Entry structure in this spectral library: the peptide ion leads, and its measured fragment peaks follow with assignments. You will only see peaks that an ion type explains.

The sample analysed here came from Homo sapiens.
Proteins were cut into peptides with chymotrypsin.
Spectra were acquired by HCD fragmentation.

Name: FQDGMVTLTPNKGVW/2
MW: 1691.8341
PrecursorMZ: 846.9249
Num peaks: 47
159.0916 5 imm. W
187.1439 3 internal TL-CO
205.0970 18 y1
212.1029 12 internal PN
215.1389 5 internal TL
244.0928 9 internal QD
248.1392 3 a2
259.1076 15 b2-NH3
276.1342 43 b2
301.1140 5 internal QDG
304.0961 25 internal DGM
304.1653 4 y2
340.1979 47 internal PNK
374.1349 4 b3-NH3
391.1611 18 b3
397.2195 13 internal PNKG
403.1643 13 internal DGMV
431.1563 5 b4-NH3
441.2457 11 internal TPNK
448.1826 9 b4
489.2820 16 y4
496.2878 37 internal PNKGV
551.2285 3 a5
579.2230 11 b5
603.3246 5 y5
650.2957 6 a6
678.2907 7 b6
683.3530 5 y6-NH3
700.3771 100 y6
761.3284 3 b7-H2O
783.4138 5 y7-H2O
801.4248 52 y7
892.4224 3 b8
914.5085 15 y8
975.4580 4 b9-H2O
993.4698 3 b9
997.5444 4 y9-H2O
998.5397 4 y9-H2O isotope
1015.5558 60 y9
1114.6238 31 y10
1245.6594 6 y11
1302.6851 12 y12
1389.6797 7 b13
1399.7006 5 y13-H2O
1417.7104 32 y13
1488.7483 7 b14
1489.7496 8 b14 isotope
Conf.: very strong